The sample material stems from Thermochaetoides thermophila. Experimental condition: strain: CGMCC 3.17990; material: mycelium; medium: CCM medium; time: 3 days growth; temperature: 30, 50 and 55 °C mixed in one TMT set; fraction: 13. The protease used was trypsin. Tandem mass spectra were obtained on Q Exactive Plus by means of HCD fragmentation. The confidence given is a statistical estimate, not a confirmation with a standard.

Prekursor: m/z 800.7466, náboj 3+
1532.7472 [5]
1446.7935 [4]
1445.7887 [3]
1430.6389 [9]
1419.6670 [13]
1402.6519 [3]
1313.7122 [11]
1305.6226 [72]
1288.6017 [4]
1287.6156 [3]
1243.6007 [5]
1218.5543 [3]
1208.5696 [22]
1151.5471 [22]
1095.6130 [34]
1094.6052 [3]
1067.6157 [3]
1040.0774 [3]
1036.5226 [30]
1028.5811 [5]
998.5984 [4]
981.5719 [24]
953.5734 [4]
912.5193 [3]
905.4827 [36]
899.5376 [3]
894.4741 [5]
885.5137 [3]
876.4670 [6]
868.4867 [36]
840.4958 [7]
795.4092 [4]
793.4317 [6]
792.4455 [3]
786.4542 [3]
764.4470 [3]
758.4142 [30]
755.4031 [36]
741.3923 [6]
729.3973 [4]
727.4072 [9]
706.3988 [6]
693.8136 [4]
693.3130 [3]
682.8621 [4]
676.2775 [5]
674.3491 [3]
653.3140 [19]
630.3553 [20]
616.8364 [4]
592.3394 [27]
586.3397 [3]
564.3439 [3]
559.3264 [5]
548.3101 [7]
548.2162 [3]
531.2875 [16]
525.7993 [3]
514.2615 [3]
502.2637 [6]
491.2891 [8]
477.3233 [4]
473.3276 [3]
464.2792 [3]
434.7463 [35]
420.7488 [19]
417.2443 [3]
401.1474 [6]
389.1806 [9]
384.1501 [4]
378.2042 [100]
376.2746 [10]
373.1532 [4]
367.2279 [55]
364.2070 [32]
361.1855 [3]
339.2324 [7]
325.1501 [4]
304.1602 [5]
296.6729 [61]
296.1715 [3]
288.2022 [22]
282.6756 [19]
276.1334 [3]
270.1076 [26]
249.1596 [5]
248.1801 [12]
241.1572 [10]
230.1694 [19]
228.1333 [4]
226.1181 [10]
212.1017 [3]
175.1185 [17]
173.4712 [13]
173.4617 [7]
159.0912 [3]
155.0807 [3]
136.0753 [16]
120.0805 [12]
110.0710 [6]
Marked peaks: {"immonium H": 110.0710, "immonium F": 120.0805, "immonium Y": 136.0753, "internal-PG": 155.0807, "y1": 175.1185, "internal-NP": 212.1017, "internal-PQ": 226.1181, "internal-LN": 228.1333, "tag ion": 230.1694, "internal-PGD": 270.1076, "internal-FQ": 276.1334, "b3 2+": 296.6729, "y2": 304.1602, "a1": 339.2324, "b1": 367.2279, "b4 2+": 378.2042, "internal-NPGD": 384.1501, "internal-PQY": 389.1806, "internal-PGDM": 401.1474, "y3": 417.2443, "b5 2+": 434.7463, "b2": 464.2792, "b6 2+": 491.2891, "internal-PQYL": 502.2637, "y4-NH3": 514.2615, "y4": 531.2875, "internal-PGDMF": 548.2162, "b7 2+": 548.3101, "a3": 564.3439, "b3": 592.3394, "b9-NH3 2+": 616.8364, "y5": 630.3553, "y11 2+": 653.3140, "b10-NH3 2+": 674.3491, "internal-PGDMFQ": 676.2775, "b10 2+": 682.8621, "a4": 727.4072, "y6-NH3": 741.3923, "b4": 755.4031, "y6": 758.4142, "a5": 840.4958, "b5": 868.4867, "y7": 905.4827, "a6": 953.5734, "b6": 981.5719, "y8": 1036.5226, "a7": 1067.6157, "b7": 1095.6130, "y9": 1151.5471, "y10": 1208.5696, "y11-H2O": 1287.6156, "y11-NH3": 1288.6017, "y11": 1305.6226, "y12": 1419.6670, "y13": 1532.7472}
Assignment: (+229.16)-HPQYLLNPGDMFQVNIER
Match confidence: 99%
Not ruled out: -
Modified residues: a TMT 6/10/11-plex tag on the N-terminus
Explained intensity: 76%
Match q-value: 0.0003
From protein: Small ribosomal subunit protein uS4m (CTHT_0032490, G0S573)
Protein's organism: Chaetomium thermophilum
Neutral mass: 2399.218 Da